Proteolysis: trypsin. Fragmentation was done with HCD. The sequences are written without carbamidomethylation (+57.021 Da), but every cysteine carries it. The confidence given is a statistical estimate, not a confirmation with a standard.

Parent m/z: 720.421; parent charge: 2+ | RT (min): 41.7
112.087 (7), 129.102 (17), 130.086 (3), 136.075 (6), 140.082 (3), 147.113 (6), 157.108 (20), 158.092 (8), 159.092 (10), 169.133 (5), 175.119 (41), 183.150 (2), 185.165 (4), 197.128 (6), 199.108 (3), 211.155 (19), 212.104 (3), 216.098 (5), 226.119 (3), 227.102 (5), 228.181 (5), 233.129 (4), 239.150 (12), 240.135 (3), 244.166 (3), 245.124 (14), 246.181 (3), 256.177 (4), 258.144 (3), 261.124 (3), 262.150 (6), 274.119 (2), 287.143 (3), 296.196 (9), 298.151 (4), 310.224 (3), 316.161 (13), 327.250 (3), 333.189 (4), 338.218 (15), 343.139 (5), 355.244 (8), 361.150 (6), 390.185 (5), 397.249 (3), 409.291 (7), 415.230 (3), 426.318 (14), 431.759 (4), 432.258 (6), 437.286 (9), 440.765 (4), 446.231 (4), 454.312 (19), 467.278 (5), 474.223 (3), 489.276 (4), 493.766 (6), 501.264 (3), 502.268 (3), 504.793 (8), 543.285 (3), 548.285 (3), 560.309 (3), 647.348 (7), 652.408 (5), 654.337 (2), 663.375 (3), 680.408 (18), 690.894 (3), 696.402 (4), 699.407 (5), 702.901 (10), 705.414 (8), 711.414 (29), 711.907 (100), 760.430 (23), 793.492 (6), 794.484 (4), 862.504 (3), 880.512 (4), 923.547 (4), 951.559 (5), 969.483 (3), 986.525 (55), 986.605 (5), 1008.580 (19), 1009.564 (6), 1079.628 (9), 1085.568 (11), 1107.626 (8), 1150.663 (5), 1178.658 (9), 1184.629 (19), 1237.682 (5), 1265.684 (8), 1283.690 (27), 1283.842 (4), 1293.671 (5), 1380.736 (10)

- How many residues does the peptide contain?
  Residue count: 14.

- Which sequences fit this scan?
  RVVVPELSAGVASR (0.99)

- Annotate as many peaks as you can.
  112.087 imm R-NH3, 157.108 y_1-H2O, 158.092 y_1-NH3, 169.133 int VP-CO, 175.119 y_1, 197.128 int VP, 199.108 int PE-CO, 216.098 int SAG, 227.102 int PE, 228.181 a_2, 239.150 b_2-NH3, 240.135 int VAS-H2O, 245.124 y_2-NH3, 256.177 b_2, 258.144 int VAS, 262.150 y_2, 296.196 int VVP, 316.161 y_3-NH3, 327.250 a_3, 333.189 y_3, 338.218 b_3-NH3, 355.244 b_3, 397.249 b_7(2+), 415.230 y_4-NH3, 426.318 a_4, 431.759 b_8-H2O(2+), 432.258 y_4, 437.286 b_4-NH3, 440.765 b_8(2+), 454.312 b_4, 467.278 b_9-H2O(2+), 489.276 y_5, 493.766 y_10(2+), 504.793 b_10(2+), 543.285 y_6-NH3, 560.309 y_6, 647.348 y_7, 663.375 b_6-NH3, 680.408 b_6, 711.414 parent-H2O(2+), 711.907 parent-NH3(2+), 760.430 y_8, 793.492 b_7, 951.559 b_9, 986.525 y_10, 1008.580 b_10